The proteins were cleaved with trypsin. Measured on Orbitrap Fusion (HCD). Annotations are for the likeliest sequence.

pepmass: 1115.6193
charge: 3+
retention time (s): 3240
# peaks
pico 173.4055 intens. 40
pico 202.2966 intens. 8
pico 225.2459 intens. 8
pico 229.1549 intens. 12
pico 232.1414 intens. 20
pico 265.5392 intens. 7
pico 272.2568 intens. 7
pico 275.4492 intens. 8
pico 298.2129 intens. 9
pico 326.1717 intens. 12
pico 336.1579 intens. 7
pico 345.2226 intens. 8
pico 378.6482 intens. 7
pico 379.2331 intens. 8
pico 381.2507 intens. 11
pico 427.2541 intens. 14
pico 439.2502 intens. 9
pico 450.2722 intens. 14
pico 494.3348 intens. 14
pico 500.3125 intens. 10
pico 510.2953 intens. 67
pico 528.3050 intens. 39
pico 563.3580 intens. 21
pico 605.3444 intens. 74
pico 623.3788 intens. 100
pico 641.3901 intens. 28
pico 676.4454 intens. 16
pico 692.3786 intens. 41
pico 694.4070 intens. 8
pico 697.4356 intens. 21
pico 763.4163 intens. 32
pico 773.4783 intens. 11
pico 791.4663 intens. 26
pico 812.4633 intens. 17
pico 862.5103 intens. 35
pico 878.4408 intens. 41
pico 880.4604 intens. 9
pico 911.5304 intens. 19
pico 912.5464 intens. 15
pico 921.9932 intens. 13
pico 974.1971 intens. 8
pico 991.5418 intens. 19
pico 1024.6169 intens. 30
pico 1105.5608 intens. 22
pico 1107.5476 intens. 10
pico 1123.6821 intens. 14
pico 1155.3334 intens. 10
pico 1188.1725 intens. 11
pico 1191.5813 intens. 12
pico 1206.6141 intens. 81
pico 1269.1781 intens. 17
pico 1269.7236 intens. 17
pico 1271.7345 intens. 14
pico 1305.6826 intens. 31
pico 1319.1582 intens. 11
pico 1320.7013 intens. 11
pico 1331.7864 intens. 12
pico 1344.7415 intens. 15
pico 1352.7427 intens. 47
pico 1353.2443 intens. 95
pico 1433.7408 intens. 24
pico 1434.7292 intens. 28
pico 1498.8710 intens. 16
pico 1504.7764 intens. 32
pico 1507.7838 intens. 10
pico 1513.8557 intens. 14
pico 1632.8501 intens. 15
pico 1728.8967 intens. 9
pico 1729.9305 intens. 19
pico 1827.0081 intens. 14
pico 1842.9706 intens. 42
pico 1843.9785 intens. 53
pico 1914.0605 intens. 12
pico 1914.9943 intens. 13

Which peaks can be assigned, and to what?
232.1414 y2+
345.2226 y3+
605.3444 y5+
692.3786 y6+
763.4163 y7+
878.4408 y8+
1105.5608 y10+
1206.6141 y11+
1305.6826 y12+
1433.7408 y13+
1504.7764 y14+
1632.8501 y15+
1842.9706 y17+
921.9932 y17++
1352.7427 y26++
298.2129 b3+
427.2541 b4+
528.3050 b5+
641.3901 b6+
1728.8967 y16-NH3+
510.2953 b5-H2O+
623.3788 b6-H2O+
791.4663 b8-H2O+
500.3125 a5+
379.2331 internal IPAP
450.2722 internal PAPLA
563.3580 internal PAPLAI
1353.2443 y26++ isotope
1843.9785 y17+ isotope

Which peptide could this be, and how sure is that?
AIIETIPAPLAILDAPLQAQVTNLDASPYLGR
Match confidence: almost certain
Another precursor seems to contribute: FAIVASEFNQVIVDPLLAGAR [z=2] - y7+ 697.4356, y8+ 812.4633, y9+ 911.5304, y10+ 1024.6169, b10+ 1107.5476, y11+ 1123.6821